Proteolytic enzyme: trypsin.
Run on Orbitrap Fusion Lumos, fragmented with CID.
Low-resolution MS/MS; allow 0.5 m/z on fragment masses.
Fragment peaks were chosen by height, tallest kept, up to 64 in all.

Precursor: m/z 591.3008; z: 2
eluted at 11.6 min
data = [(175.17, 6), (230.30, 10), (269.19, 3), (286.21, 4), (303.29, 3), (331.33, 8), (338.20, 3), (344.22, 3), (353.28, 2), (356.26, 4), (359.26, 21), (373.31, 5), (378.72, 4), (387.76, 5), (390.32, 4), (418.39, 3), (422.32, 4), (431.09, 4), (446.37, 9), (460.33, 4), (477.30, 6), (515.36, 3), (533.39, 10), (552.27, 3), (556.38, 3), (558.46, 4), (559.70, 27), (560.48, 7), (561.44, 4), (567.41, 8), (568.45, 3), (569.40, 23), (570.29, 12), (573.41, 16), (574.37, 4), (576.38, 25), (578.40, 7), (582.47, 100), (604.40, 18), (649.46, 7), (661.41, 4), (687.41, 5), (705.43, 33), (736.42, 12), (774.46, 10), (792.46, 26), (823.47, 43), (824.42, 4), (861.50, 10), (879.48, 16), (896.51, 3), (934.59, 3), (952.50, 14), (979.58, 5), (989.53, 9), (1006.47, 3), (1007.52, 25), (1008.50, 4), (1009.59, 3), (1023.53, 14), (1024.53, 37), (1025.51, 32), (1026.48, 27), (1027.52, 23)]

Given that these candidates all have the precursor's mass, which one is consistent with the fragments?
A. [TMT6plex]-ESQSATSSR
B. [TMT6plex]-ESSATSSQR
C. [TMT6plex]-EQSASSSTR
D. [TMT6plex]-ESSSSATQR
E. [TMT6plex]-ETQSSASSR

B: [TMT6plex]-ESSATSSQR. How many b and y ions does each candidate match? 8 for A, 16 for B, 6 for C, 10 for D and 5 for E.

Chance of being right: 99%
Marked peaks: 175.17 y1 | 230.30 y4-H2O++ | 286.21 y2-NH3 | 303.29 y2 | 331.33 a1 | 359.26 b1 | 373.31 y3-NH3 | 390.32 y3 | 418.39 a2 | 446.37 b2 | 460.33 y4-NH3 | 477.30 y4 | 515.36 b3-H2O | 533.39 b3 | 576.38 a4 | 578.40 y5 | 582.47 p-H2O++ | 604.40 b4 | 649.46 y6 | 687.41 b5-H2O | 705.43 b5 | 736.42 y7 | 774.46 b6-H2O | 792.46 b6 | 823.47 y8 | 824.42 y8 iso1 | 861.50 b7-H2O | 879.48 b7 | 979.58 a8 | 989.53 b8-H2O | 1007.52 b8 | 1008.50 b8 iso1